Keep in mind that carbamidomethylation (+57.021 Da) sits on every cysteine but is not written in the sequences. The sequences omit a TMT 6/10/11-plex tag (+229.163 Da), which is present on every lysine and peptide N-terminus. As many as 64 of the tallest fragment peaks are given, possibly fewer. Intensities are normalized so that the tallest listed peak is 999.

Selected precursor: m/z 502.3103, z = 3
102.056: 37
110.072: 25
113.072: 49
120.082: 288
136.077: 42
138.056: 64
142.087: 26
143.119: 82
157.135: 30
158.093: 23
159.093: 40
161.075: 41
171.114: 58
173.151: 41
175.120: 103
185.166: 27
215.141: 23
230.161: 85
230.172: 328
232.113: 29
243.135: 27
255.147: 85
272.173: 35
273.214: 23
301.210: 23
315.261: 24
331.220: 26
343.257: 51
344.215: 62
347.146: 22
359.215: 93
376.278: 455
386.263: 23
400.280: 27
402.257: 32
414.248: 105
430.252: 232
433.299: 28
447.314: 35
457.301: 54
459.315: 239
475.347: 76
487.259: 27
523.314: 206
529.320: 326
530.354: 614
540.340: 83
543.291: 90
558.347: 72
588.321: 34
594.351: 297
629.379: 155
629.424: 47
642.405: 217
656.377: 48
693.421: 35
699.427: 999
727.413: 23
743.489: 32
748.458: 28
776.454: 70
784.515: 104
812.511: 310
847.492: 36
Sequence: EAVLGLVAM[Oxidation]K - 99%
Calculated monoisotopic mass: 1503.9100 Da
Precursor mass error: -0.6 ppm
Intensity explained: 67%
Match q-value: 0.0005
Organism: Cupriavidus necator
Precursor neutral mass: 1503.909 Da
Order not fixed by the main ion series: none
Identified fragments: 102.056 (immonium E); 143.119 (internal AV-28); 171.114 (internal AV); 230.172 (whole tag); 331.220 (a1); 359.215 (b1); 376.278 (y1); 402.257 (a2); 430.252 (b2); 459.315 (y2-64); 523.314 (y2); 529.320 (b3); 530.354 (y3-64); 594.351 (y3); 629.424 (y4-64); 642.405 (b4); 693.421 (y4); 699.427 (b5); 784.515 (a6); 812.511 (b6)

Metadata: The sample was obtained from Cupriavidus necator H16. Conditions of this sample: strain: H16; material: cells. The proteins underwent trypsin digestion. Spectrometer: Q Exactive. Multiply charged fragments may be listed at their singly charged m/z, since the data were charge-deconvoluted.